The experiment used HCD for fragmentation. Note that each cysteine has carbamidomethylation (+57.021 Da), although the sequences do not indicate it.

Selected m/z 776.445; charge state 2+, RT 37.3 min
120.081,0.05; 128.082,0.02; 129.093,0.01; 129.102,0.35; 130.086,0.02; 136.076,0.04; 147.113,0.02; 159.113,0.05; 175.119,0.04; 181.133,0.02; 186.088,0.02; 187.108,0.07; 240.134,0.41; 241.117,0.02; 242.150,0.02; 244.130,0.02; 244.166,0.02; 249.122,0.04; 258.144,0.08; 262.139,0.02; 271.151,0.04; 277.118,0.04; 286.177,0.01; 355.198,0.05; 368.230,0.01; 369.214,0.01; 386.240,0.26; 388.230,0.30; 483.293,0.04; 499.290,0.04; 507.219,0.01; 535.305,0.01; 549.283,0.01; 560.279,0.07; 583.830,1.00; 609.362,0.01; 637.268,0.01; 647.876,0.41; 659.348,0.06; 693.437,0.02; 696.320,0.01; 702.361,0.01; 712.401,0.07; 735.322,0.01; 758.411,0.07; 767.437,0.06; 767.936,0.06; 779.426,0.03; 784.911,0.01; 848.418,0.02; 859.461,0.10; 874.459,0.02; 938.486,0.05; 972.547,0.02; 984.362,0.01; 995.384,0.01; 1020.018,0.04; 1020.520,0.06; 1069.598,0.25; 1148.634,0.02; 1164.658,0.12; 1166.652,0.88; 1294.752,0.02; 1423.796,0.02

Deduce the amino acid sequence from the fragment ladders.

With a charge of 2+, the precursor at m/z 776.445 amounts to 1550.875 Da as a neutral molecule.

Series: y; read from: C-terminus; start: water plus a proton (19.018):
y1 175.119: +156.101 = R
y ion 388.230: +213.111 = a gap consistent with G + R, or N + V
y ion 560.279: +172.049 = a gap consistent with D + G
y ion 659.348: +99.069 = V
y ion 758.411: +99.063 = V
y ion 859.461: +101.050 = T
y ion 972.547: +113.086 = L/I
y ion 1069.598: +97.051 = P
y ion 1166.652: +97.054 = P
y ion 1294.752: +128.100 = K
y ion 1423.796: +129.044 = E
From the end of the y ladder to the whole peptide (MH+): 128.09 = K

The b-ion series, read from the N-terminus, with a start of 1.007 (one proton):
b2 258.144: +257.137 = a gap consistent with E + K, or R + T
b3 386.240: +128.096 = K
b4 483.293: +97.053 = P
b6 693.437: +210.144 = a gap consistent with L/I + P
b ion 1164.658: +471.221 = a gap that this step does not resolve

Partial sequence: KEKPPLTVV<172.049><213.111>R. Any L could be I.

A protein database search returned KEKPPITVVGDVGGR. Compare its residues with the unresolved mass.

172.049 = GD (calculated 172.048)
213.111 = VGG (calculated 213.111)
Calculated mass 1550.878 Da; observed 1550.875 Da.

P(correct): 99%
Labelled peaks: 175.119 y1; 388.230 y4; 560.279 y6; 659.348 y7; 758.411 y8; 859.461 y9; 972.547 y10; 1069.598 y11; 535.305 y11^2+; 1166.652 y12; 583.830 y12^2+; 1294.752 y13; 647.876 y13^2+; 1423.796 y14; 712.401 y14^2+; 258.144 b2; 386.240 b3; 483.293 b4; 693.437 b6; 1164.658 b11; 271.151 y3-18; 1148.634 y12-18; 240.134 b2-18; 241.117 b2-17; 368.230 b3-18; 369.214 b3-17; 767.437 precursor-18^2+; 767.936 precursor-17^2+; 355.198 internal EKP